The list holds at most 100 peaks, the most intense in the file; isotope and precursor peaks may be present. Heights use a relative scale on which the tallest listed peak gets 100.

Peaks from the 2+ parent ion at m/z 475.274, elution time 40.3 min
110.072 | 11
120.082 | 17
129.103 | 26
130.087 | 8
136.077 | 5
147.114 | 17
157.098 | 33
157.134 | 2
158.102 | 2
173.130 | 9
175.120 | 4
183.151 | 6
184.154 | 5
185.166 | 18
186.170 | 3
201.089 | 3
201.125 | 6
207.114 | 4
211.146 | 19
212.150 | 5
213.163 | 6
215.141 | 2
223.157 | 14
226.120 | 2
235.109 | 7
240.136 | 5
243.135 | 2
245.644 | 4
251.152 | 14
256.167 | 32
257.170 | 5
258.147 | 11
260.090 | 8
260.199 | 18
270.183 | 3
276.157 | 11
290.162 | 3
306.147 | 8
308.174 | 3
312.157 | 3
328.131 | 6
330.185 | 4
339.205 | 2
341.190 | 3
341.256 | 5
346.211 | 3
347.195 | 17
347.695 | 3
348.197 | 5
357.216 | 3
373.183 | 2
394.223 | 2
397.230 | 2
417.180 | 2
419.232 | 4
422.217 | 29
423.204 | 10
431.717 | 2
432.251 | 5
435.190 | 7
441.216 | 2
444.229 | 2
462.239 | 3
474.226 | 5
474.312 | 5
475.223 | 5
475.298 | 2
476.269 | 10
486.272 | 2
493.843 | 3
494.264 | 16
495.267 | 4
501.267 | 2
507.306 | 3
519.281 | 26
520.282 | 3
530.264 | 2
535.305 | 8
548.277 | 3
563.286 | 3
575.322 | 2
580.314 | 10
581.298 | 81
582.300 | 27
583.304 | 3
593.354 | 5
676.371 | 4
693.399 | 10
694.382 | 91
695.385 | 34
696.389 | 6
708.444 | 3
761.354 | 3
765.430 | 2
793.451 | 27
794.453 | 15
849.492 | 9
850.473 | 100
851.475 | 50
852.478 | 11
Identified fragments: 147.114: y1, 276.157: y2, 347.195: y3, 494.264: y4, 581.298: y5, 694.382: y6, 793.451: y7, 397.230: y7^2, 850.473: y8, 157.098: b2, 256.167: b3, 130.087: y1-NH3, 258.147: y2-H2O, 563.286: y5-H2O, 676.371: y6-H2O, 129.103: a2, 173.130: int IS-CO, 185.166: int VI-CO, 201.089: int AQ(deam), 201.125: int IS, 207.114: int SF-CO, 213.163: int VI, 235.109: int SF, 270.183: int GVI, 306.147: int SFA, 330.185: int ISF-H2O, 348.197: int ISF, 357.216: int GVIS, 419.232: int ISFA, 435.190: int SFAQ(deam), 120.082: immonium F, 158.102: b2 13C, 186.170: int VI-CO 13C, 257.170: b3 13C, 495.267: y4 13C, 582.300: y5 13C, 583.304: y5 13C2, 695.385: y6 13C, 696.389: y6 13C2, 794.453: y7 13C, 851.475: y8 13C, 852.478: y8 13C2
Top candidate: VGVISFAQ(deam)K
Chance of being right: 0.99
Other contenders: none in contention
Modified residues: deamidation on Q8
Formula: C44H72N10O13
Intensity explained: 69%
Source protein: Transferrin receptor protein 2 (TFR2, Q9UP52)
Residues: 275-283
Species: Homo sapiens
Precursor neutral mass: 948.533 Da

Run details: Sample organism: Homo sapiens. Cleavage enzyme: trypsin. MS/MS fragmentation: HCD.